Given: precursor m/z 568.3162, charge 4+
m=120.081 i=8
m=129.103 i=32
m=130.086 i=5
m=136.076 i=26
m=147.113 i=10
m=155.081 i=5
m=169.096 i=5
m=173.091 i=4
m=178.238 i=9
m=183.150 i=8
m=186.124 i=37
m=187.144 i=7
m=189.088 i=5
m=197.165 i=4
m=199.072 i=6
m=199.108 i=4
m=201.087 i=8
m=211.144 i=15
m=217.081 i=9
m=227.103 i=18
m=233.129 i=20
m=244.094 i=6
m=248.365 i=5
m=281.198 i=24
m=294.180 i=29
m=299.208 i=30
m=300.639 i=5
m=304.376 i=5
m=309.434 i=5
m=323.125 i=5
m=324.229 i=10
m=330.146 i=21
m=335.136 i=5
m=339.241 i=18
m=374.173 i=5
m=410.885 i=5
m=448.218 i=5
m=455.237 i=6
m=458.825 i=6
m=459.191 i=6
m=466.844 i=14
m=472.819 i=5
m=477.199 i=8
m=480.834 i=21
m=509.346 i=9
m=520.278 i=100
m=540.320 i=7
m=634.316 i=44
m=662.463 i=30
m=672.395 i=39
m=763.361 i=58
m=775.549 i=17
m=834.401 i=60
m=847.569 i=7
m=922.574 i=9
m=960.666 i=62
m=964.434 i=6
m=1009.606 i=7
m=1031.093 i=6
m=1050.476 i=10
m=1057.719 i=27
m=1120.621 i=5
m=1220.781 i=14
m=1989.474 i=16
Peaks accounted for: [(120.081, "Imm-F"), (129.103, "y_1-H2O"), (130.086, "y_1-NH3"), (136.076, "Imm-Y"), (147.113, "y_1"), (169.096, "b_2-NH3"), (173.091, "internal-EA-CO"), (183.150, "internal-LP-CO"), (186.124, "b_2"), (189.088, "internal-SE-CO"), (199.072, "internal-SE-H2O"), (199.108, "internal-PE-CO"), (201.087, "internal-EA"), (211.144, "internal-LP"), (217.081, "internal-SE"), (227.103, "internal-PE"), (244.094, "internal-EN"), (281.198, "b_3-H2O"), (294.180, "y_2"), (299.208, "b_3"), (324.229, "internal-LPL"), (339.241, "internal-KLP"), (374.173, "internal-PEF"), (477.199, "internal-PYSE"), (480.834, "b_9²⁺"), (509.346, "b_5"), (520.278, "y_4"), (634.316, "y_5"), (662.463, "internal-PLKPII"), (763.361, "y_6"), (834.401, "y_7"), (847.569, "b_8"), (960.666, "b_9"), (1050.476, "y_9"), (1057.719, "b_10"), (1220.781, "b_11")]
Leading candidate: GKLPLKPIIPYSEAENPEFK, secure, 99%
Modified residues: none; Calculated monoisotopic mass: 2269.2358 Da; Explained intensity: 75%; Taxon: Trichoplusia ni; Measured neutral mass: 2269.236 Da; Stretches of unproven order: G1-K2, P4-L5, K6-I8, S12-E13, P17-E18

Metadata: Species in the dataset: Spodoptera frugiperda and Trichoplusia ni. The sample: strain: High Five; material: cells; extract: tryptic peptides, high pH reversed-phase prefractionated; method: MaxQuant Andromeda peak list, HCD FTMS. The sample was digested using trypsin. The software merged each recognised isotope cluster into one peak at charge 1.